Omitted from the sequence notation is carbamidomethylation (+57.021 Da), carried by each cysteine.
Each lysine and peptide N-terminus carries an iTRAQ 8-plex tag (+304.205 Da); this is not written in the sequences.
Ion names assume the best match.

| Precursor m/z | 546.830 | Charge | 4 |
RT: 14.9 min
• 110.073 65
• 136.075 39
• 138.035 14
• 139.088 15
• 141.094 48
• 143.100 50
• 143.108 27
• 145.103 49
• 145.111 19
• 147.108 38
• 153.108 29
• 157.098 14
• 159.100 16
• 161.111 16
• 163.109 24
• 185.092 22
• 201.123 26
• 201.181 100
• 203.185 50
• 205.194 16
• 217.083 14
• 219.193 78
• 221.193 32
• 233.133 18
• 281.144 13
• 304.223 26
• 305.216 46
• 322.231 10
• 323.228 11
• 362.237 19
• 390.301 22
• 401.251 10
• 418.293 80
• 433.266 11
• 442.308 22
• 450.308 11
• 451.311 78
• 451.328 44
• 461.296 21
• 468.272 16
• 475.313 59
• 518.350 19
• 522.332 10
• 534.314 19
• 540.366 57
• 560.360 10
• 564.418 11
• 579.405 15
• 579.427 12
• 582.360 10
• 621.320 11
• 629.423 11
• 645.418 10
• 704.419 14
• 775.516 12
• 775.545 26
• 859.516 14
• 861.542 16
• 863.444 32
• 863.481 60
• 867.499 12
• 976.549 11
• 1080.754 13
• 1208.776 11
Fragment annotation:
m/z 451.311: y1 +K
m/z 442.308: y2++ +K
m/z 540.366: y4++ +PV
m/z 1208.776: y5 +E
m/z 418.293: b1 +I
m/z 475.313: b2 +G
m/z 863.481: b6
m/z 976.549: b7 +L
m/z 867.499: b11++
m/z 390.301: a1
m/z 518.350: a3
m/z 629.423: internal PVK
Leading candidate: IGATTDLEPVKK
ID confidence: firm, 99%
Other possibilities: none found
Modifications: only the fixed ones; Formula: C77[13C]21H170N23[15N]3O28; Intensity explained: 25%; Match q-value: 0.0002; Precursor neutral mass: 2183.291 Da

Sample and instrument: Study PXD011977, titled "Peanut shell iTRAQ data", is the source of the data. Sample: Arachis hypogaea. Recorded for this sample: run type: fraction series; material: shell; extract: high-pH reversed-phase peptide fraction; itraq channels: mixed treatment conditions. Digestion enzyme: trypsin. The experiment used TripleTOF 5600 as its mass spectrometer.